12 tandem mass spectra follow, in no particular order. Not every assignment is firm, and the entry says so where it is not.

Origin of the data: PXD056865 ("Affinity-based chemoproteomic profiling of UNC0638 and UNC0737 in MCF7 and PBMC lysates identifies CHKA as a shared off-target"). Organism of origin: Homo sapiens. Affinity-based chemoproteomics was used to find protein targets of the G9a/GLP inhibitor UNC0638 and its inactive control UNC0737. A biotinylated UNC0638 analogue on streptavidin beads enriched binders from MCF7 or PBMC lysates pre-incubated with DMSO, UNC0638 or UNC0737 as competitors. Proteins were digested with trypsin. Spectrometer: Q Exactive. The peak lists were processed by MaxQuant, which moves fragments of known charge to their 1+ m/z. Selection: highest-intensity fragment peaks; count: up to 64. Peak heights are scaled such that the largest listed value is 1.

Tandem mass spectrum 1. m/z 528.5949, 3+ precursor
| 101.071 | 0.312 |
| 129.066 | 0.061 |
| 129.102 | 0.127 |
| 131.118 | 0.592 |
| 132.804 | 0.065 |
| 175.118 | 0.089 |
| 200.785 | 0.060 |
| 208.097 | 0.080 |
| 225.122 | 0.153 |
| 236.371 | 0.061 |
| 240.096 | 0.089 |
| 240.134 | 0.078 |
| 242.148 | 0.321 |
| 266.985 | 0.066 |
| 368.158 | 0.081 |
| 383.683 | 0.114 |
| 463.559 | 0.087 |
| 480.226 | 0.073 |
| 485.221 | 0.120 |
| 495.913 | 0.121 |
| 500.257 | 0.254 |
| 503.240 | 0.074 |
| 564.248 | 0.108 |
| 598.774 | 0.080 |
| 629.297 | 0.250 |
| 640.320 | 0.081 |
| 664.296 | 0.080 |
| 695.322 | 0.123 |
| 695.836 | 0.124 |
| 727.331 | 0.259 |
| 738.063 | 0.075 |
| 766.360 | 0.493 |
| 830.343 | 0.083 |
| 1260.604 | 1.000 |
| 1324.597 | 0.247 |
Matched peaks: y1 (175.118) | y4 (564.248) | y6 (830.343) | b2 (242.148) | y4-CH4SO (500.257) | y5-CH4SO (629.297) | y6-CH4SO (766.360) | y9-H2O²⁺ (598.774) | y10-H2O (1324.597) | y11-NH3²⁺ (727.331) | b2-NH3 (225.122) | imm. Q (101.071)
Call: LQQQQKHENQM(ox)R
Match confidence: 0.90
Theoretical neutral mass: 1582.7634 Da

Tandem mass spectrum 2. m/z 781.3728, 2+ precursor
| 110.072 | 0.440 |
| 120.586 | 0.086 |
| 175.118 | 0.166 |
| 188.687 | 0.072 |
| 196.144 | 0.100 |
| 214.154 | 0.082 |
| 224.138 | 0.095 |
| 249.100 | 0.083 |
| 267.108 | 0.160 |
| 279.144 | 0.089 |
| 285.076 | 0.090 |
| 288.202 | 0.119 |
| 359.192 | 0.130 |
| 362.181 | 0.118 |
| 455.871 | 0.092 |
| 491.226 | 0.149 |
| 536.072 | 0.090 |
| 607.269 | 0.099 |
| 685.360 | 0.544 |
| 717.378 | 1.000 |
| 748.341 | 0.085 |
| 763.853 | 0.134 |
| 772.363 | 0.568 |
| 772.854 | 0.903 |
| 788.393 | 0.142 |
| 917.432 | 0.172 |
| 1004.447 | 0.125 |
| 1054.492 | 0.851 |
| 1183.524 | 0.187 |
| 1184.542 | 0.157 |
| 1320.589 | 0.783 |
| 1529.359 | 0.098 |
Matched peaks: y1 (175.118) | y2 (288.202) | y6 (788.393) | y7 (917.432) | y8 (1054.492) | y9 (1183.524) | y10 (1320.589) | b2-H2O (224.138) | b3-NH3 (362.181) | b4-NH3 (491.226) | a2 (214.154) | p-H2O²⁺ (772.363) | p-NH3²⁺ (772.854) | internal HE-H2O (249.100) | internal HE (267.108) | imm. H (110.072)
Call: QIHEHEQENELR
Match confidence: 0.99
Theoretical neutral mass: 1560.7281 Da

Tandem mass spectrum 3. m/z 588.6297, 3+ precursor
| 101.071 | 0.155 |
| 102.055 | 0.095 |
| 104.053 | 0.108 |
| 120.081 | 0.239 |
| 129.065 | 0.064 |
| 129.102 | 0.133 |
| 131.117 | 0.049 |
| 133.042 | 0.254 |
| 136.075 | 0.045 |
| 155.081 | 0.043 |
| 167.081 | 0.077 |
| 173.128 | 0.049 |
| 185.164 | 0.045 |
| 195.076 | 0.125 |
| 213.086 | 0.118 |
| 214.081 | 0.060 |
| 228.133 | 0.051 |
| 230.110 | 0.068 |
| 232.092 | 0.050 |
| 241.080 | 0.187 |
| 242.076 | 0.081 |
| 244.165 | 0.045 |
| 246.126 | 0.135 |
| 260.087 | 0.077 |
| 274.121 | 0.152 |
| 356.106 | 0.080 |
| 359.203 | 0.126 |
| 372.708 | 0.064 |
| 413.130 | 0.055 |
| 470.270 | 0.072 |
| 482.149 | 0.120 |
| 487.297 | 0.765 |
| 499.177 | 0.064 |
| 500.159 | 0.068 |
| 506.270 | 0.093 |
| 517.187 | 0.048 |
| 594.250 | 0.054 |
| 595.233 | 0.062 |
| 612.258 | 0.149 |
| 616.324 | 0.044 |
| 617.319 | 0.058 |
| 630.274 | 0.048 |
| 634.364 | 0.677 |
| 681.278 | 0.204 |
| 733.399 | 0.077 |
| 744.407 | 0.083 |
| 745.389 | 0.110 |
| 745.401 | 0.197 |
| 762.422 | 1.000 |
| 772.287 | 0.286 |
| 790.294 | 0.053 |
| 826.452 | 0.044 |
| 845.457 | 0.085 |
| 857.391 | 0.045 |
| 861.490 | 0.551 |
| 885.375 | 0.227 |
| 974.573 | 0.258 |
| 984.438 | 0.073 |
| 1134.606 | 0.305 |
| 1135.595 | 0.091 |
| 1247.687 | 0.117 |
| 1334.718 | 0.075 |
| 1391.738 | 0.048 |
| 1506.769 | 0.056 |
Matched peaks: y4 (487.297) | y5 (634.364) | y6 (762.422) | y7 (861.490) | y8 (974.573) | y9 (1134.606) | y10 (1247.687) | y11 (1334.718) | y12 (1391.738) | y13 (1506.769) | b5 (517.187) | b6 (630.274) | b7 (790.294) | y1-H2O (129.102) | y4-NH3 (470.270) | y6-H2O (744.407) | y6-NH3 (745.401) | y6-H2O²⁺ (372.708) | b2-NH3 (241.080) | b3-NH3 (356.106) | b4-NH3 (413.130) | b5-H2O (499.177) | b5-NH3 (500.159) | b6-H2O (612.258) | b7-H2O (772.287) | b8-H2O (885.375) | b9-H2O (984.438) | a1 (101.071) | a2 (230.110) | internal VQ (228.133) | internal DGS-H2O (242.076) | internal LC(cam)-CO (246.126) | internal DGS (260.087) | internal LC(cam) (274.121) | imm. E (102.055) | imm. F (120.081) | imm. C(cam) (133.042)
Call: QEDGSLC(cam)LVQFPSRK
Match confidence: 0.99
Theoretical neutral mass: 1762.8672 Da

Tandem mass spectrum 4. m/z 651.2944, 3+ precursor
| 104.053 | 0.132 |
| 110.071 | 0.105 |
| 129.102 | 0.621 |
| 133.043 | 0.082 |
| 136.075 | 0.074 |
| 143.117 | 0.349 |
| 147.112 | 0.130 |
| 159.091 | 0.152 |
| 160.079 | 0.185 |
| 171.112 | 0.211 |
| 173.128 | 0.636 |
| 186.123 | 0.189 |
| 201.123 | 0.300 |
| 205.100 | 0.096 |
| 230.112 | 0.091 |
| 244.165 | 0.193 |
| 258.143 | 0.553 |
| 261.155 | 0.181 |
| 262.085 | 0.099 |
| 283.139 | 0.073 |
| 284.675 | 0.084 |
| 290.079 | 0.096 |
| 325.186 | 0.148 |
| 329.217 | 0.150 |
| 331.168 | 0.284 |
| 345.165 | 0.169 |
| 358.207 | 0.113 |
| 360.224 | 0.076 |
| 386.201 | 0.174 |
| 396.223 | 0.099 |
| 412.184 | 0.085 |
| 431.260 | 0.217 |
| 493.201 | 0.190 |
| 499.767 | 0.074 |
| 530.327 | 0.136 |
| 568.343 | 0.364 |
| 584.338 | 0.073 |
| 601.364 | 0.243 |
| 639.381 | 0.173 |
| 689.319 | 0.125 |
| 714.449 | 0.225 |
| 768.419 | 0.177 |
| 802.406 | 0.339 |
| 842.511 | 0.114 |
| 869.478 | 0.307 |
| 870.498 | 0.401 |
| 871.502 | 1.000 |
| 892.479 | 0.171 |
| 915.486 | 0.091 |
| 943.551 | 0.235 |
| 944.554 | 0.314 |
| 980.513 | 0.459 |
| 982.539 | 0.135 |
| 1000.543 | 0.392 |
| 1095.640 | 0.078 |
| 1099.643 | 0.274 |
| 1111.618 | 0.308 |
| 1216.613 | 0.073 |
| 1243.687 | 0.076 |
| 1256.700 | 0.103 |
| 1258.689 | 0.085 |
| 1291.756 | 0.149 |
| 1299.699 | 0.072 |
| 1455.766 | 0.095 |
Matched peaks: y1 (147.112) | y9 (980.513) | y1-H2O (129.102) | y3-H2O (331.168) | a2 (205.100) | imm. M (104.053) | imm. H (110.071) | imm. C(cam) (133.043) | imm. Y (136.075) | imm. W (159.091)
Call: MTC(cam)EYTWPNHLLGSDK
Match confidence: 0.60

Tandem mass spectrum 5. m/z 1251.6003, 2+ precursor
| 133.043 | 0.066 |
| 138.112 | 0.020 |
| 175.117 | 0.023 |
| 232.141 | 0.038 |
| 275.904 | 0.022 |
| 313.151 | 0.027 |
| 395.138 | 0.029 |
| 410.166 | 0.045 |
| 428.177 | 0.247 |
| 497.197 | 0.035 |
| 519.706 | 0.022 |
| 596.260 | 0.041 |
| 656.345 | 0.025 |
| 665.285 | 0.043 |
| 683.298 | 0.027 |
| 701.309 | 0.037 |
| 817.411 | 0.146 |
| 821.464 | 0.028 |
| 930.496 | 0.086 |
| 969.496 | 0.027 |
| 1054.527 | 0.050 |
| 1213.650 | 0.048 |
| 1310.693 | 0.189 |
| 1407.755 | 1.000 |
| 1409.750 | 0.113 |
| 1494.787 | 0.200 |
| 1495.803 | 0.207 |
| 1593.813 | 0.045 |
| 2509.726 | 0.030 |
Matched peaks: y1 (175.117) | y2 (232.141) | y7 (817.411) | y8 (930.496) | y11 (1213.650) | y12 (1310.693) | y13 (1407.755) | y14 (1494.787) | y21²⁺ (1054.527) | b3 (395.138) | internal PGGT (313.151) | internal PGGTD (428.177) | imm. C(cam) (133.043)
Call: SFC(cam)PGGTDSVSPPPSVITQENLGR
Match confidence: 0.90
Theoretical neutral mass: 2501.1857 Da

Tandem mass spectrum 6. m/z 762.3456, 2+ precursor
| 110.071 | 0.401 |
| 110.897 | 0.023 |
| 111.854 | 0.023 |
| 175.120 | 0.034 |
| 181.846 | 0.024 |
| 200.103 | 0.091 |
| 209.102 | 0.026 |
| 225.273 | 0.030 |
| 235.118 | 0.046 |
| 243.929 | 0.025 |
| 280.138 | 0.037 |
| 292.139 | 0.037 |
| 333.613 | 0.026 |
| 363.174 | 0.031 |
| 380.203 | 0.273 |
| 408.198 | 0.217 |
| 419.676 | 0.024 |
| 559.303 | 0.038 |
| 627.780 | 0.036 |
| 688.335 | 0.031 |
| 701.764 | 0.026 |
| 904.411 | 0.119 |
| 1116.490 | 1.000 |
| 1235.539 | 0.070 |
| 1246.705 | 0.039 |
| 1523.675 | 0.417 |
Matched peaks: y1 (175.120) | y5 (688.335) | y7 (904.411) | y9 (1116.490) | b3 (200.103) | b5 (408.198) | y10-H2O (1235.539) | a5 (380.203) | p (1523.675) | internal AH (209.102) | internal HP (235.118) | internal AAH (280.138) | imm. H (110.071)
Call: GAAAHPDSEEQQQR
Match confidence: 0.90
Theoretical neutral mass: 1522.6760 Da

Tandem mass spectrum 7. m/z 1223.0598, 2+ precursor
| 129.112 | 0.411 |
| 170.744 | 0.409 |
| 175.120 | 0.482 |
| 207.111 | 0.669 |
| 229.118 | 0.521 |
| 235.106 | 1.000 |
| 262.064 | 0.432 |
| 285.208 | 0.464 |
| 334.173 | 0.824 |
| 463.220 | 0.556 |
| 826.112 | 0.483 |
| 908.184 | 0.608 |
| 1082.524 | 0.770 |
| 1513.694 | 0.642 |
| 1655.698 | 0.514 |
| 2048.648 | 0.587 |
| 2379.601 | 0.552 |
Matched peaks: y1 (175.120) | y10 (1082.524) | b2 (235.106) | b3 (334.173) | b4 (463.220) | a2 (207.111) | internal VE (229.118) | imm. R (129.112)
Call: SFVEVNEEGTEAAAATAAIM(ox)MMR
Match confidence: 0.35
Lower-ranked matches: SFVEVNEEGTEAAAATAAIMM(ox)MR - 0.15; SFVEVNEEGTEAAAATAAIMMM(ox)R - 0.10

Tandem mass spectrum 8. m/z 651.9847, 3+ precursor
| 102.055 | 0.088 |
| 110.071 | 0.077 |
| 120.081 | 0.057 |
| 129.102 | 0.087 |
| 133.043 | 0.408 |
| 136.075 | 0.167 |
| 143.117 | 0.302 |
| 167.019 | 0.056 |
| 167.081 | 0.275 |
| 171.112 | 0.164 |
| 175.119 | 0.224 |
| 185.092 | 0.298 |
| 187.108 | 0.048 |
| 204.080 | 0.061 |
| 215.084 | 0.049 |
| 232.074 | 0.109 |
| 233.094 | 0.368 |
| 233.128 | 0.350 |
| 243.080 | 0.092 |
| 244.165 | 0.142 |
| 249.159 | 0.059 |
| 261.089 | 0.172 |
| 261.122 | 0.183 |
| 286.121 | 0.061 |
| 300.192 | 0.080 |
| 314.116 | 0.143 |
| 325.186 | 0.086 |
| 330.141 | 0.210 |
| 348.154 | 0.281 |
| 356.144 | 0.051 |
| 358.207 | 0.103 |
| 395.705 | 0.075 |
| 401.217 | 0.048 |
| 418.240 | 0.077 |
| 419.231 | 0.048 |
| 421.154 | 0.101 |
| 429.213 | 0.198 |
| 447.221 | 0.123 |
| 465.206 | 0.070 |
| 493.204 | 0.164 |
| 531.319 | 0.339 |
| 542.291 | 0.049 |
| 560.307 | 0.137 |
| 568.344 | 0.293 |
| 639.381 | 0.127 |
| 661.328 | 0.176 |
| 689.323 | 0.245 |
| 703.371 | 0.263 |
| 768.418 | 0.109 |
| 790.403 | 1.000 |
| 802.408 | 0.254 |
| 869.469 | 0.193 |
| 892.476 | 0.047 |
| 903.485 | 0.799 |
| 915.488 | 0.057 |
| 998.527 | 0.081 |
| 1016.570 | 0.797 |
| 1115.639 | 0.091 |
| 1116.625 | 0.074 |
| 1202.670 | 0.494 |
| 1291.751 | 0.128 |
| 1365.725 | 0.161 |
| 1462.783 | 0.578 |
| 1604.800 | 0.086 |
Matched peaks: y1 (175.119) | y3 (418.240) | y4 (531.319) | y6 (703.371) | y7 (790.403) | y7²⁺ (395.705) | y8 (903.485) | y9 (1016.570) | y10 (1115.639) | y11 (1202.670) | y12 (1365.725) | y13 (1462.783) | b2 (261.089) | y3-NH3 (401.217) | y14-H2O (1604.800) | b2-H2O (243.080) | b3-H2O (314.116) | a1 (102.055) | a2 (233.094) | internal SV (187.108) | internal AC(cam)-CO (204.080) | internal AC(cam) (232.074) | internal PY-CO (233.128) | internal PY (261.122) | internal SVL (300.192) | internal PYS-H2O (330.141) | internal PYS (348.154) | internal C(cam)PY (421.154) | internal PYSV (447.221) | internal PYSVL (560.307) | imm. C(cam) (133.043) | imm. Y (136.075)
Call: EMAC(cam)PYSVLISGDIKDR
Match confidence: 0.99
Theoretical neutral mass: 1952.9336 Da

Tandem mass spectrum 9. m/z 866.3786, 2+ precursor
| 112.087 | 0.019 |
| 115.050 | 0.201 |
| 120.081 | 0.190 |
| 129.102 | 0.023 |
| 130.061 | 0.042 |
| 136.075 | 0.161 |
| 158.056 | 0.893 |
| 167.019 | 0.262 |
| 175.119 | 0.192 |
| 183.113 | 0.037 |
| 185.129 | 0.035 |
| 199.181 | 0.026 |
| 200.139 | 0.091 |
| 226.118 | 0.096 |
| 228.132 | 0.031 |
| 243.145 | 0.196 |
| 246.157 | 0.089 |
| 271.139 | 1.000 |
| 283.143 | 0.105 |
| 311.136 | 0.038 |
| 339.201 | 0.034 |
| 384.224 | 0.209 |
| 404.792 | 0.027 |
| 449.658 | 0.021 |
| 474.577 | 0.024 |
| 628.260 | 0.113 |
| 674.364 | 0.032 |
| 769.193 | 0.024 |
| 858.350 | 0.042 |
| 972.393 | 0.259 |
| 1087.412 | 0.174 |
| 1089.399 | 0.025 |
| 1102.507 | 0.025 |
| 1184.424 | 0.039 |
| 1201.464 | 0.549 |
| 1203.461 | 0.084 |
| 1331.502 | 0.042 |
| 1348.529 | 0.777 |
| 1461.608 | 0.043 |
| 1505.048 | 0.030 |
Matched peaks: y10 (1201.464) | y11 (1348.529) | y12 (1461.608) | b3 (271.139) | b4 (384.224) | y10-NH3 (1184.424) | y11-NH3 (1331.502) | a2 (129.102) | a3 (243.145) | internal NI-CO (200.139) | internal NI (228.132) | imm. F (120.081)
Call: VGNIFM(ox)TSGC(cam)NLDC(cam)K
Match confidence: 0.60

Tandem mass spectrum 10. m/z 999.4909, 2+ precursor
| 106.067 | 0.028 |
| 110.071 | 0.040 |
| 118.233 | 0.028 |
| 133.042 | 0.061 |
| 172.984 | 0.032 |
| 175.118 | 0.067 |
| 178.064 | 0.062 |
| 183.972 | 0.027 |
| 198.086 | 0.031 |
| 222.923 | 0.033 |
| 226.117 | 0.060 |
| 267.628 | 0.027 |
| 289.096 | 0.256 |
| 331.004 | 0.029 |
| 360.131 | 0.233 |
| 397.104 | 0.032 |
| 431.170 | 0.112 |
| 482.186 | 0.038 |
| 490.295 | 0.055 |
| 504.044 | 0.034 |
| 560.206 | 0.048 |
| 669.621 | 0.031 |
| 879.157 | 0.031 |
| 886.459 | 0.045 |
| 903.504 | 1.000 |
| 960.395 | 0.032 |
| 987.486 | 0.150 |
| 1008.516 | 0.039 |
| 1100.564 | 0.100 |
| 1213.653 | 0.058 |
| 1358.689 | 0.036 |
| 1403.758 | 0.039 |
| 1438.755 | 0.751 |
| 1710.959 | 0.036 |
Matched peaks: y1 (175.118) | y4 (490.295) | y9 (987.486) | y10 (1100.564) | y11 (1213.653) | y13 (1438.755) | b2 (289.096) | b3 (360.131) | b4 (431.170) | b5 (560.206) | a1 (133.042) | internal PQ (226.117) | imm. H (110.071)
Call: C(cam)QAAEPQIITGSHDTTIR
Match confidence: 0.99
Theoretical neutral mass: 1996.9636 Da

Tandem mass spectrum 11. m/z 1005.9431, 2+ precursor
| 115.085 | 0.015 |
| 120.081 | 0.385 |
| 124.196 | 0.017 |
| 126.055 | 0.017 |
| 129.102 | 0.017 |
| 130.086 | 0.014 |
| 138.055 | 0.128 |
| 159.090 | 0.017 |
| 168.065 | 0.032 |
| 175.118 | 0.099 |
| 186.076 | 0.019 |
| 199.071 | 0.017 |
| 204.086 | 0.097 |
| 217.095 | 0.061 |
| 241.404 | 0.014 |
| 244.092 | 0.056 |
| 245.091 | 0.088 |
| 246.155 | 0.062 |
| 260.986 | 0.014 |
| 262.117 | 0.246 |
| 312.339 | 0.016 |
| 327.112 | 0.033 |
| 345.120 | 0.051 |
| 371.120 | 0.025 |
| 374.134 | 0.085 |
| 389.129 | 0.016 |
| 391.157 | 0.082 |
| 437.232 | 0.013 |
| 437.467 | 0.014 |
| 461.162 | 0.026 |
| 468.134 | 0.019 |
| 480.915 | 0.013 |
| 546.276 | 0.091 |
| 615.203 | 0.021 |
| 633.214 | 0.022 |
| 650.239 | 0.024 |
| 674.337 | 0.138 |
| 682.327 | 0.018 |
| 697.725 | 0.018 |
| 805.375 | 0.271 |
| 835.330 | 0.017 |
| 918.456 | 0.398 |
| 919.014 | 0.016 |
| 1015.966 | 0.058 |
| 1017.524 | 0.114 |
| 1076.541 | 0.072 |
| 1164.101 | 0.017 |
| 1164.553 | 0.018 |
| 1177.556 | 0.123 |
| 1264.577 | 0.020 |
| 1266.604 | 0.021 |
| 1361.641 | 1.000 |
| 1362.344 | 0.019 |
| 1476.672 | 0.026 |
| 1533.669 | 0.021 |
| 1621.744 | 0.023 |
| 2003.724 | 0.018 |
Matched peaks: y1 (175.118) | y2 (246.155) | y4 (546.276) | y5 (674.337) | y6 (805.375) | y7 (918.456) | y8 (1017.524) | y9 (1177.556) | y10 (1264.577) | y11 (1361.641) | y12 (1476.672) | b2 (262.117) | b3 (391.157) | b6 (650.239) | b2-NH3 (245.091) | b3-NH3 (374.134) | b4-NH3 (461.162) | b6-NH3 (633.214) | internal NE (244.092) | internal PSC(cam)-H2O (327.112) | internal PSC(cam) (345.120) | internal ESGD (389.129) | imm. F (120.081) | imm. W (159.090)
Call: FNESGDPSC(cam)VIMQNWAR
Match confidence: 0.99
Theoretical neutral mass: 2009.8724 Da

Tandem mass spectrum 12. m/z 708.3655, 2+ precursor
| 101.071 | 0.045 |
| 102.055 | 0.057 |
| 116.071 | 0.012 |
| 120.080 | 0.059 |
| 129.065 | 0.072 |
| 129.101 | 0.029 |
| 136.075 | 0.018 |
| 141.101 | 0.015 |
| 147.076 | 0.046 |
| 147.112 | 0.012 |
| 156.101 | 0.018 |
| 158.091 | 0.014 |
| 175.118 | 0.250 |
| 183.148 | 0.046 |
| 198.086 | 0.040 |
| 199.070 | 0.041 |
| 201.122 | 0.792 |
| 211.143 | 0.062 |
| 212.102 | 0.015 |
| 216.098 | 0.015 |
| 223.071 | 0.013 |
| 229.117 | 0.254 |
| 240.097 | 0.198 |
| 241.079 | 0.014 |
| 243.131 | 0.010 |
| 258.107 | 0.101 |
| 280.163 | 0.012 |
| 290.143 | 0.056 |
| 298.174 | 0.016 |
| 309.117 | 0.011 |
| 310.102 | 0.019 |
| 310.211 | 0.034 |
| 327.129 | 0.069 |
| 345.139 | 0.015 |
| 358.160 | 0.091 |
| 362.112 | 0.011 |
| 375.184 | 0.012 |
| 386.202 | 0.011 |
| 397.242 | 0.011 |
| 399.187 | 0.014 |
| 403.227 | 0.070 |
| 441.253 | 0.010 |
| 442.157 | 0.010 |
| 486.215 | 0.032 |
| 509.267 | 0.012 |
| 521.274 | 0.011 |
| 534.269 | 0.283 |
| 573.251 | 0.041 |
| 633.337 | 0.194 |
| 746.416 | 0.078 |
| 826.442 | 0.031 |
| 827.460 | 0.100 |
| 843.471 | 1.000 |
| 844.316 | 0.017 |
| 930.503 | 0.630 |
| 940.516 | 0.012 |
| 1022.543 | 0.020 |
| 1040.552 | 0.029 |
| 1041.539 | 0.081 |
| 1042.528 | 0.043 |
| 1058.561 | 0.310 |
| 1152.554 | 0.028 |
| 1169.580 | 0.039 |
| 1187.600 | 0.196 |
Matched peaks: y1 (175.118) | y2 (290.143) | y3 (403.227) | y4 (534.269) | y5 (633.337) | y6 (746.416) | y7 (843.471) | y8 (930.503) | y9 (1058.561) | y10 (1187.600) | b2 (229.117) | b3 (358.160) | b4 (486.215) | b5 (573.251) | y1-NH3 (158.091) | y3-NH3 (386.202) | y7-NH3 (826.442) | y9-H2O (1040.552) | y9-NH3 (1041.539) | y9-NH3²⁺ (521.274) | y10-H2O (1169.580) | a2 (201.122) | internal PL-CO (183.148) | internal QS-H2O (198.086) | internal PL (211.143) | internal QS (216.098) | internal EQ-H2O (240.097) | internal IE (243.131) | internal EQ (258.107) | internal SPL-H2O (280.163) | internal SPL (298.174) | internal PLV (310.211) | internal EQS-H2O (327.129) | internal EQS (345.139) | internal SPLV (397.242) | internal PLVM (441.253) | imm. Q (101.071) | imm. E (102.055)
Call: DIEQSPLVMLDR
Match confidence: 0.99
Theoretical neutral mass: 1414.7126 Da